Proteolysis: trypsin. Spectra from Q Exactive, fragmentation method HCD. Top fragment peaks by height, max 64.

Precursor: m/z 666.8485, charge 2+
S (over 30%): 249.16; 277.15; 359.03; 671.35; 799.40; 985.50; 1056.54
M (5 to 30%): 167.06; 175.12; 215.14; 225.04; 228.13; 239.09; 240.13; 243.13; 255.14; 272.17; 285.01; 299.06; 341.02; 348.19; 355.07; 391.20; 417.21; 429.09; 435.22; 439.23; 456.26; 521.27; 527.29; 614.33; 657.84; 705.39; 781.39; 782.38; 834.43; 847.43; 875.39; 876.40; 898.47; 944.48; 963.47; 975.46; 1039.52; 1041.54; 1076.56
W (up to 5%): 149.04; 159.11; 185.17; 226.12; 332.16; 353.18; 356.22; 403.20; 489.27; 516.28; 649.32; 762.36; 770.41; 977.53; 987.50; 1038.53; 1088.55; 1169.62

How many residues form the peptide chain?
The peptide has 13 residues.

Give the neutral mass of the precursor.
Evaluating 2 × (m/z − 1.00728) gives 1331.682 Da.

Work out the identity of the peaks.
175.12 [y1]; 272.17 [y2]; 456.26 [y4]; 527.29 [y5]; 614.33 [y6]; 671.35 [y7]; 799.40 [y8]; 898.47 [y9]; 985.50 [y10]; 1056.54 [y11]; 1169.62 [y12]; 277.15 [b2]; 348.19 [b3]; 435.22 [b4]; 255.14 [y2-NH3]; 439.23 [y4-NH3]; 781.39 [y8-H2O]; 782.38 [y8-NH3]; 391.20 [y8-H2O 2+]; 1038.53 [y11-H2O]; 1039.52 [y11-NH3]; 417.21 [b4-H2O]; 516.28 [b5-H2O]; 249.16 [a2]; 228.13 [internal VQ]; 353.18 [internal APSP]

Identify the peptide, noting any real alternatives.
YIASVQGSAPSPR (confidence 99%)

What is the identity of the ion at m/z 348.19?
Ion: b3. m/z: 348.19. Corresponds to the first 3 residues (YIA), charge 1+.

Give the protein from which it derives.
E3 SUMO-protein ligase RanBP2 (Ranbp2, A0A8I5YC36), residues 11 to 23 (other genes whose proteins hold it: 1).

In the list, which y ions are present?
y1, y2, y4, y5, y6, y7, y8, y9, y10, y11 and y12.